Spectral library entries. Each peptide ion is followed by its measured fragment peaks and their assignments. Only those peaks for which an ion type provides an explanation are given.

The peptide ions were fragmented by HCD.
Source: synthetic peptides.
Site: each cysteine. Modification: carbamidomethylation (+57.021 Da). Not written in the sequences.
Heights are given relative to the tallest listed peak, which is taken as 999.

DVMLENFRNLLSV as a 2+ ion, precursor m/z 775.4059
[118.09 25] = y1
[187.11 91] = a2
[201.12 77] = int. LS
[205.12 694] = y2
[215.10 139] = b2
[300.19 24] = y3-H2O
[318.20 181] = y3
[341.22 19] = int. NLL
[346.14 275] = b3
[374.17 22] = int. MLE
[459.23 125] = b4
[545.33 19] = y5
[560.27 273] = b9²⁺
[588.27 97] = b5
[608.30 57] = b10-NH3²⁺
[616.81 999] = b10²⁺
[659.35 126] = y11-H2O²⁺
[664.34 28] = b11-H2O²⁺
[664.84 89] = b11-NH3²⁺
[668.36 106] = y11²⁺
[673.35 455] = b11²⁺
[701.44 95] = y6
[702.32 25] = b6
[707.86 150] = b12-H2O²⁺
[708.36 200] = b12-NH3²⁺
[716.87 341] = b12²⁺
[766.40 221] = parent-H2O²⁺
[766.90 228] = parent-NH3²⁺
[848.50 62] = y7
[962.54 142] = y8
[1005.48 68] = b8
[1074.56 19] = y9-NH3
[1091.58 170] = y9
[1119.53 148] = b9
[1204.67 111] = y10
[1232.61 398] = b10
[1335.71 36] = y11
[1345.69 422] = b11
Posterior probability: 0.99

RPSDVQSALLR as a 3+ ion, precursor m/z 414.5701
[131.08 16] = int. SA-CO
[157.13 38] = int. AL-CO
[159.08 23] = int. SA
[175.12 60] = y1
[185.13 56] = int. AL
[201.15 16] = y3²⁺
[228.13 25] = int. VQ
[228.61 21] = b4²⁺
[236.67 22] = y4²⁺
[254.16 29] = b2
[271.18 19] = y2-NH3
[278.15 92] = b5²⁺
[280.18 49] = y5²⁺
[288.20 154] = y2
[323.18 16] = b3-H2O
[335.21 122] = y6-H2O²⁺
[342.18 124] = b6²⁺
[344.21 44] = y6²⁺
[376.69 119] = b7-H2O²⁺
[385.69 93] = b7²⁺
[401.29 373] = y3
[408.57 317] = parent-H2O³⁺
[412.21 79] = b8-H2O²⁺
[456.22 804] = b4
[472.32 271] = y4
[527.29 22] = a5
[541.35 24] = y5-H2O
[555.29 659] = b5
[559.36 999] = y5
[669.40 40] = y6-H2O
[670.39 171] = y6-NH3
[683.35 137] = b6
[687.42 112] = y6
[752.37 40] = b7-H2O
[770.38 26] = b7
[841.42 23] = b8
Posterior probability: 0.99

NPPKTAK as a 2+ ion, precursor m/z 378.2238
[129.10 527] = y1-H2O
[130.09 202] = y1-NH3
[147.11 252] = y1
[184.11 298] = a2
[195.08 93] = b2-NH3
[212.10 57] = b2
[218.15 67] = y2
[226.15 141] = int. PK
[272.68 74] = y5²⁺
[301.19 54] = y3-H2O
[312.20 90] = y6-H2O²⁺
[319.20 245] = y3
[321.20 593] = y6²⁺
[369.71 104] = parent-NH3²⁺
[398.24 81] = int. PKTA
[429.28 70] = y4-H2O
[447.29 73] = y4
[526.33 131] = y5-H2O
[544.34 999] = y5
[641.40 447] = y6
Posterior probability: 0.99

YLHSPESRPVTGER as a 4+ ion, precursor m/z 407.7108
[102.05 34] = imm. E
[110.07 459] = imm. H
[112.09 57] = imm. R-NH3
[136.08 999] = imm. Y
[157.10 34] = int. SP-CO
[158.09 51] = y1-NH3
[159.08 38] = int. TG
[175.12 335] = y1
[185.09 41] = int. SP
[197.10 39] = int. HS-CO
[223.16 109] = int. LH-CO
[225.10 179] = int. HS
[244.14 29] = int. SR
[249.16 37] = a2
[251.15 352] = int. LH
[314.14 29] = int. SPE
[320.17 41] = int. LHS-H2O
[329.68 40] = y6²⁺
[338.18 71] = int. LHS
[361.18 162] = y3
[396.20 50] = b3-H2O
[414.21 122] = b3
[451.25 431] = y8²⁺
[462.23 159] = y4
[470.24 36] = int. PESR
[477.23 31] = b8-NH3²⁺
[501.25 32] = b4
[506.76 221] = y9-H2O²⁺
[515.77 158] = y9²⁺
[555.29 38] = y10-H2O²⁺
[555.78 76] = y10-NH3²⁺
[564.29 364] = y10²⁺
[598.81 65] = y11-H2O²⁺
[599.30 72] = y11-NH3²⁺
[607.81 499] = y11²⁺
[641.33 30] = y6-NH3
[658.35 327] = y6
[884.46 55] = y8-NH3
[1013.50 50] = y9-NH3
Posterior probability: 0.99

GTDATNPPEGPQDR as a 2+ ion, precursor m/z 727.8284
[141.07 13] = b2-H2O
[159.08 20] = b2
[175.12 32] = y1
[187.07 16] = int. DA
[216.10 11] = int. TN
[256.09 63] = b3-H2O
[270.11 29] = int. TDA-H2O
[274.10 65] = b3
[288.12 19] = int. TDA
[317.15 24] = a4
[324.16 22] = int. PPE
[327.13 21] = b4-H2O
[345.14 48] = b4
[399.69 42] = y7²⁺
[428.18 54] = b5-H2O
[446.19 38] = b5
[448.22 369] = y8²⁺
[505.24 11] = y9²⁺
[542.22 74] = b6-H2O
[543.21 41] = b6-NH3
[560.23 25] = b6
[572.28 148] = y5
[640.26 14] = b7-NH3
[683.31 11] = y6-H2O
[701.32 46] = y6
[798.37 200] = y7
[877.42 48] = y8-H2O
[878.40 39] = y8-NH3
[895.43 999] = y8
[992.44 14] = y9-NH3
[1009.47 179] = y9
[1110.52 79] = y10
Posterior probability: 0.99

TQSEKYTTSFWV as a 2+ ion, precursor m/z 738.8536
[120.08 73] = imm. F
[159.09 726] = imm. W
[230.11 313] = b2
[258.15 34] = int. EK
[304.17 779] = y2
[334.15 93] = int. FW
[446.19 37] = b4
[451.23 103] = y3
[504.74 54] = b9-H2O²⁺
[513.74 38] = b9²⁺
[538.27 33] = y4
[574.28 37] = b5
[578.27 206] = b10-H2O²⁺
[587.27 157] = b10²⁺
[639.31 42] = y5
[671.31 192] = b11-H2O²⁺
[680.31 576] = b11²⁺
[729.85 188] = parent-H2O²⁺
[730.35 253] = parent-H2O²⁺+i
[838.39 83] = b7
[939.44 77] = b8
[1008.46 53] = b9-H2O
[1026.47 155] = b9
[1031.53 31] = y8
[1155.53 176] = b10-H2O
[1160.56 29] = y9
[1173.54 999] = b10
[1247.59 231] = y10
Posterior probability: 0.99